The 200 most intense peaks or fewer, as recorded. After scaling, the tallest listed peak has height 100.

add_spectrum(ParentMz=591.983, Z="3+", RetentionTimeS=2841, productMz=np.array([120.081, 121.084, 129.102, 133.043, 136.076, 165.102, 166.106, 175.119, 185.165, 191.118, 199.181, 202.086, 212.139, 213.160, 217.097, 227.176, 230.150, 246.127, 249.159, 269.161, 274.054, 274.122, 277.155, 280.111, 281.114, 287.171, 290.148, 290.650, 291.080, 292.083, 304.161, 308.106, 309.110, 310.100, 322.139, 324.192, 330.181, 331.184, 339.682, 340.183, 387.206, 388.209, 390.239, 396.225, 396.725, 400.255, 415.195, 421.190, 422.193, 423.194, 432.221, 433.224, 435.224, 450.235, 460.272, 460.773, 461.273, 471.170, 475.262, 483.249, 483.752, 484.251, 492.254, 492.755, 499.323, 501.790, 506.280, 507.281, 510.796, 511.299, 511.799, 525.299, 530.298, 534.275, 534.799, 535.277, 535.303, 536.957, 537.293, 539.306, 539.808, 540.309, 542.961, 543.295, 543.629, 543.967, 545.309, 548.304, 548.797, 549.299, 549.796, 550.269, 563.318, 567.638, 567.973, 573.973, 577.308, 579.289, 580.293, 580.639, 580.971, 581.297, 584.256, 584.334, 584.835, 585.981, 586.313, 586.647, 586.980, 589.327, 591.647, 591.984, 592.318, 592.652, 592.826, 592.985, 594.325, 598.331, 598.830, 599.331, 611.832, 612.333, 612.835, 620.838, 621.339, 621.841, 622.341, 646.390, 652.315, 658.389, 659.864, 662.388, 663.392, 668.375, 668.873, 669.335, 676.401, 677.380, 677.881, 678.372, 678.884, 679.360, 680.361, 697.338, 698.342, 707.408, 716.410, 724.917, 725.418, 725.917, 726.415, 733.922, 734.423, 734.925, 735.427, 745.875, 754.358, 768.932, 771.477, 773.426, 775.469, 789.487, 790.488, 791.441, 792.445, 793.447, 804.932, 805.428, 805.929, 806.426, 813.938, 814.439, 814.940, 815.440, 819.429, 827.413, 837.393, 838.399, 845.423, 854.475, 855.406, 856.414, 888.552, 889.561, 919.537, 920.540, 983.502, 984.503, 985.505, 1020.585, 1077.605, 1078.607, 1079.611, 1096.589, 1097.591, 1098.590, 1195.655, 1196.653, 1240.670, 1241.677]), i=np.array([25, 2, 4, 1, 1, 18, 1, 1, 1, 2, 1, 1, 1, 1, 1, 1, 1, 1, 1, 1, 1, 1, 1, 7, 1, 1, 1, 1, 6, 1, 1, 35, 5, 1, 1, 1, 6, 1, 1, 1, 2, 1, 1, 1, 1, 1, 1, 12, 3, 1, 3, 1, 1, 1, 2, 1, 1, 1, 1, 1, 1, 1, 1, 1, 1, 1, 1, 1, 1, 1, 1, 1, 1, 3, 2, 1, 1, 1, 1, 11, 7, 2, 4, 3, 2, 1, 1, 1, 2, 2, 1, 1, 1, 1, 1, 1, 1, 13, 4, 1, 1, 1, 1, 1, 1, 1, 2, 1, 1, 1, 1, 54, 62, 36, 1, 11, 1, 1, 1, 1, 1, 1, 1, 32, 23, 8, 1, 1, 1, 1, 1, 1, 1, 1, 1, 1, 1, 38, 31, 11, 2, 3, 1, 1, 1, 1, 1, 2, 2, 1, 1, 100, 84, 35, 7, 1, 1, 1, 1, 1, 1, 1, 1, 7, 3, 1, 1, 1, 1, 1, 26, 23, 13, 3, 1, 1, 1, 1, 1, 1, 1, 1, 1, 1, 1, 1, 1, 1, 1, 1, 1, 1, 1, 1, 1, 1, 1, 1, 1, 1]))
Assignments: 175.119 = y1 +R, 304.161 = y2 +E, 432.221 = y3 +Q, 579.289 = y4 +F, 290.148 = y4 2+, 339.682 = y5 2+ +V, 791.441 = y6 +L, 396.225 = y6 2+, 919.537 = y7 +K, 460.272 = y7 2+, 1020.585 = y8 +T, 510.796 = y8 2+, 1077.605 = y9 +G, 539.306 = y9 2+, 1240.670 = y10 +Y, 620.838 = y10 2+, 677.380 = y11 2+ +L, 733.922 = y12 2+ +L, 813.938 = y13 2+ +C[Carbamidomethyl], 542.961 = y13 3+, 308.106 = b2 +FC[Carbamidomethyl], 421.190 = b3 +L, 534.275 = b4 +L, 697.338 = b5 +Y, 754.358 = b6 +G, 855.406 = b7 +T, 983.502 = b8 +K, 492.254 = b8 2+, 1096.589 = b9 +L, 548.797 = b9 2+, 1195.655 = b10 +V, 598.331 = b10 2+, 415.195 = y3-NH3, 773.426 = y6-H2O, 501.790 = y8-H2O 2+, 530.298 = y9-H2O 2+, 611.832 = y10-H2O 2+, 668.375 = y11-H2O 2+, 724.917 = y12-H2O 2+, 804.932 = y13-H2O 2+, 805.428 = y13-NH3 2+, 837.393 = b7-H2O, 483.249 = b8-H2O 2+, 589.327 = b10-H2O 2+, 280.111 = a2, 506.280 = a4, 827.413 = a7, 585.981 = parent-H2O 3+, 586.313 = parent-NH3 3+, 591.984 = parent 3+, 185.165 = internal LV-CO, 199.181 = internal LL-CO, 212.139 = internal TK-H2O, 213.160 = internal LV, 227.176 = internal LL, 230.150 = internal TK, 246.127 = internal C[Carbamidomethyl]L-CO, 249.159 = internal LY-CO, 269.161 = internal GTK-H2O, 274.122 = internal C[Carbamidomethyl]L, 277.155 = internal LY, 287.171 = internal GTK, 322.139 = internal YGT, 387.206 = internal C[Carbamidomethyl]LL, 390.239 = internal LLY, 400.255 = internal GTKL, 435.224 = internal LYGT, 450.235 = internal YGTK, 550.269 = internal C[Carbamidomethyl]LLY, 120.081 = F immonium, 133.043 = C(cam) immonium, 136.076 = Y immonium, 121.084 = F immonium isotope, 281.114 = a2 isotope, 290.650 = y4 2+ isotope, 309.110 = b2 isotope, 340.183 = y5 2+ isotope, 388.209 = internal C[Carbamidomethyl]LL isotope, 396.725 = y6 2+ isotope, 422.193 = b3 isotope, 423.194 = b3 2nd isotope, 433.224 = y3 isotope, 460.773 = y7 2+ isotope, 461.273 = y7 2+ 2nd isotope, 483.752 = b8-H2O 2+ isotope, 484.251 = b8-H2O 2+ 2nd isotope, 492.755 = b8 2+ isotope, 507.281 = a4 isotope, 511.299 = y8 2+ isotope, 511.799 = y8 2+ 2nd isotope, 535.277 = b4 isotope, 539.808 = y9 2+ isotope, 540.309 = y9 2+ 2nd isotope, 543.295 = y13 3+ isotope, 543.629 = y13 3+ 2nd isotope, 543.967 = y13 3+ 3rd isotope, 549.299 = b9 2+ isotope, 549.796 = b9 2+ 2nd isotope, 580.293 = y4 isotope, 581.297 = y4 2nd isotope, 586.647 = parent-NH3 3+ isotope, 586.980 = parent-NH3 3+ 2nd isotope, 592.318 = parent 3+ isotope, 592.652 = parent 3+ 2nd isotope, 592.985 = parent 3+ 3rd isotope, 598.830 = b10 2+ isotope, 599.331 = b10 2+ 2nd isotope, 612.333 = y10-H2O 2+ isotope, 612.835 = y10-H2O 2+ 2nd isotope, 621.339 = y10 2+ isotope, 621.841 = y10 2+ 2nd isotope, 622.341 = y10 2+ 3rd isotope, 668.873 = y11-H2O 2+ isotope, 677.881 = y11 2+ isotope, 698.342 = b5 isotope, 725.418 = y12-H2O 2+ isotope, 725.917 = y12-H2O 2+ 2nd isotope, 726.415 = y12-H2O 2+ 3rd isotope, 734.423 = y12 2+ isotope, 734.925 = y12 2+ 2nd isotope, 735.427 = y12 2+ 3rd isotope, 792.445 = y6 isotope, 793.447 = y6 2nd isotope, 805.929 = y13-NH3 2+ isotope, 806.426 = y13-NH3 2+ 2nd isotope, 814.439 = y13 2+ isotope, 814.940 = y13 2+ 2nd isotope, 815.440 = y13 2+ 3rd isotope, 838.399 = b7-H2O isotope, 856.414 = b7 isotope, 920.540 = y7 isotope, 984.503 = b8 isotope, 985.505 = b8 2nd isotope, 1078.607 = y9 isotope, 1079.611 = y9 2nd isotope, 1097.591 = b9 isotope, 1098.590 = b9 2nd isotope, 1196.653 = b10 isotope, 1241.677 = y10 isotope
ID: FC[Carbamidomethyl]LLYGTKLVFQER - very strong
Theoretical neutral mass: 1772.9284 Da; Intensity explained: 91%; Cleavages seen: 13 of 13; Stretches of unproven order: none

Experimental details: Sample conditions: run type: standard. Fragmentation: HCD. Material: synthetic peptides.